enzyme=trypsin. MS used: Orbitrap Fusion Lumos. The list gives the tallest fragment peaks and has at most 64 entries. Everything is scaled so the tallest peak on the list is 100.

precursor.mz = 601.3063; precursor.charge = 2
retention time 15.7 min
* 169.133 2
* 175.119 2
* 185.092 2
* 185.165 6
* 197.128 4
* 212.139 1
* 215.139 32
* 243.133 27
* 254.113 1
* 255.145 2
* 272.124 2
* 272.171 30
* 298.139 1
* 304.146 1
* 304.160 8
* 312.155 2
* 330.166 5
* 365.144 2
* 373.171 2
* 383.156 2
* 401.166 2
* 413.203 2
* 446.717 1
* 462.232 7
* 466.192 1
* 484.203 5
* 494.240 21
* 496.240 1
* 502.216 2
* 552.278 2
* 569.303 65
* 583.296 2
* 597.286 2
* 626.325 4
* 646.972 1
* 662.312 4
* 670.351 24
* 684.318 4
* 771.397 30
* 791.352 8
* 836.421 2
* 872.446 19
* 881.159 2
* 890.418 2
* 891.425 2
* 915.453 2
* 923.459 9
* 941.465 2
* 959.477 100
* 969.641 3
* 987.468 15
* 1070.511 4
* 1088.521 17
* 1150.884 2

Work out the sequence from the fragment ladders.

The precursor ion at m/z 601.3063 carries charge 2+, so its neutral mass is 1200.598 Da.

We read the y series from the C-terminus, starting from water plus a proton (19.018):
y1 175.119: +156.101 = R
y2 272.171: +97.052 = P
y 569.303: +297.132 = unidentified residues
y 670.351: +101.048 = T
y 771.397: +101.046 = T
y 872.446: +101.049 = T
y 959.477: +87.031 = S
y 1088.521: +129.044 = E
Remainder from the last y ion to MH+: 113.08 = L/I

Starting from a proton (1.007), the b series reads from the N-terminus:
b2 243.133: +242.126 = tentatively E + L/I, or K + N, order unknown
b3 330.166: +87.033 = S

Together the steps give LESTTT[297.132]PR, with each open stretch written as its mass. L = Leu or Ile.

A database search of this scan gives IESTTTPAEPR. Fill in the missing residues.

Gap 297.132 -> PAE (297.132)
Total: 1200.599 Da calculated, 1200.598 Da from the precursor.

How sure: very strong
Annotation: 959.477 [y9]; 569.303 [y5]; 215.139 [a2]; 771.397 [y7]; 272.171 [y2]; 243.133 [b2]; 670.351 [y6]; 872.446 [y8]; 1088.521 [y10]; 330.166 [b3]; 1070.511 [y10-H2O]; 255.145 [y2-NH3]; 941.465 [y9-H2O]; 552.278 [y5-NH3]; 413.203 [b4-H2O]; 175.119 [y1]; 312.155 [b3-H2O]; 298.139 [int(PAE)]